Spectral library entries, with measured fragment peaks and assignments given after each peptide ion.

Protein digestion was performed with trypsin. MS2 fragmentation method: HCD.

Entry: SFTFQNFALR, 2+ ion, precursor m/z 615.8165
86.096[15] "Imm-L/I"
101.071[7] "Imm-Q"
120.080[38] "Imm-F"
122.572[8]
129.102[14]
136.075[12]
175.118[29] "y1"
178.259[16]
207.112[100] "a2"
221.129[24]
233.163[29]
235.107[51] "b2"
245.132[10]
261.160[13]
288.205[12] "y2"
318.148[16] "b3-H2O"
336.148[16]
359.240[20] "y3"
506.310[16] "y4"
598.283[14]
620.352[59] "y5"
678.758[10]
731.379[18] "y6-NH3"
743.360[14]
748.412[79] "y6"
895.484[66] "y7"
941.460[14]
946.384[14]
972.487[22]
996.526[83] "y8"
Estimated confidence: near certain, 99%

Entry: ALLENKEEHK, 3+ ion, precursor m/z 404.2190
86.096[55] "Imm-L/I"
102.055[27] "Imm-E"
110.071[23] "Imm-H"
120.081[18]
129.102[91] "y1-H2O"
130.086[33] "y1-NH3"
136.076[14]
143.081[18]
143.118[23]
147.112[89] "y1"
155.081[14]
157.133[83] "a2"
159.113[14]
161.092[32]
166.061[21]
169.132[12]
173.129[12]
175.119[100]
178.255[20]
183.113[13]
185.092[18]
185.128[21] "b2"
189.087[25]
197.128[13]
199.180[18]
201.086[12]
201.123[15]
213.087[14]
215.139[31]
218.149[21]
235.092[26]
240.133[20]
243.135[19]
258.145[45]
273.133[30]
276.157[15]
284.104[27]
284.170[20] "y2"
294.116[12]
301.130[86]
347.194[37]
368.212[28]
372.208[23]
375.232[14]
385.238[33]
386.234[33]
387.191[15] "KEE internal"
395.208[13] "y3-H2O"
418.230[29]
440.211[13]
443.307[23]
448.216[14] "y7-H2O++"
457.226[15] "y7++"
474.305[14]
513.764[36] "y8++"
518.258[15]
521.274[13]
542.261[17] "y4"
617.371[36]
670.356[22] "y5"
694.333[16]
704.407[19]
784.405[16] "y6"
913.437[14] "y7"
Estimated confidence: near certain, 99%

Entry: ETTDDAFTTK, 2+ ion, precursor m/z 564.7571
84.080[13] "Imm-K-NH3"
86.096[27]
98.896[15]
101.047[13]
106.008[14]
110.071[18]
129.102[48] "y1-H2O"
136.076[33]
147.113[50] "y1"
166.380[23]
172.885[21]
175.119[41]
178.248[41]
178.264[28]
185.092[45]
195.075[23]
204.959[22]
213.086[52] "b2-H2O"
244.218[21]
248.161[39] "y2"
252.364[23]
349.206[64] "y3"
496.275[51] "y4"
537.739[26]
546.281[33]
555.781[37]
567.315[52] "y5"
682.339[75] "y6"
797.367[100] "y7"
898.416[75] "y8"
Estimated confidence: near certain, 99%